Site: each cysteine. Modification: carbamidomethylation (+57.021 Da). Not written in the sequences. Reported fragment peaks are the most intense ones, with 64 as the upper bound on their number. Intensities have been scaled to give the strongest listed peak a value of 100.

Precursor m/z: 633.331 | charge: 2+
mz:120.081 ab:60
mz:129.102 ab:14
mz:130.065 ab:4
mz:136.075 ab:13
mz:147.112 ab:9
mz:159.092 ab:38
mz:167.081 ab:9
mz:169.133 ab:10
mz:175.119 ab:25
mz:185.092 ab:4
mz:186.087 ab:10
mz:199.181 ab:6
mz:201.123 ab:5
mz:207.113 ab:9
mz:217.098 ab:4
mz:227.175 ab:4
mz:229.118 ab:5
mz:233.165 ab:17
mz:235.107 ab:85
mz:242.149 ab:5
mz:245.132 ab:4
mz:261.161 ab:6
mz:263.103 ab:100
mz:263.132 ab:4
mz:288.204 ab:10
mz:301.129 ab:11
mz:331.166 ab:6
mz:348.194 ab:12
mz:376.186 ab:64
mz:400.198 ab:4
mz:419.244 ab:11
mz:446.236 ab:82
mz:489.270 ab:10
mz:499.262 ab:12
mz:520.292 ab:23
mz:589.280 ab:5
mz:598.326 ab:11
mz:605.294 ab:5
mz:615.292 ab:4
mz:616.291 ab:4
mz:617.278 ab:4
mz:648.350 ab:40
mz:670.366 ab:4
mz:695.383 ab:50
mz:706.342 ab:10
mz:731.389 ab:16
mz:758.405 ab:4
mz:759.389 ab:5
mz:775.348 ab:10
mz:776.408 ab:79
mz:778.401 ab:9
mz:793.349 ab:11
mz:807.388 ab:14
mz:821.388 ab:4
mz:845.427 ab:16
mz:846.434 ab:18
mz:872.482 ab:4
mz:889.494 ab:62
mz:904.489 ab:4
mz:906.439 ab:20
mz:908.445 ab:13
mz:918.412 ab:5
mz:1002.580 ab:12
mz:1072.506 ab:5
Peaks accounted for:
m/z 175.119: y(1) +R
m/z 288.204: y(2) +L
m/z 419.244: y(3) +M
m/z 520.292: y(4) +T
m/z 648.350: y(5) +Q
m/z 776.408: y(6) +Q
m/z 889.494: y(7) +L
m/z 1002.580: y(8) +L
m/z 263.103: b(2) +DF
m/z 376.186: b(3) +L
m/z 489.270: b(4) +L
m/z 846.434: b(7) +QQT
m/z 758.405: y(6)-H2O
m/z 759.389: y(6)-NH3
m/z 235.107: a(2)
m/z 348.194: a(3)
m/z 199.181: LL-CO internal
m/z 227.175: LL internal
m/z 233.165: FL-CO internal
m/z 242.149: LQ internal
m/z 245.132: ML internal
m/z 261.161: FL internal
m/z 120.081: imm(F)
Interpretation: DFLLQQTMLR via the M+1 peak (very likely)
Modified residues: none | Chemical formula: C56H93N15O16S | Monoisotopic mass: 1263.6645 Da | Measured neutral mass: 1264.647 Da (M+1 peak)

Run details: The origin of the sample is Homo sapiens. Protein cleavage by trypsin. Which fragmentation method? HCD.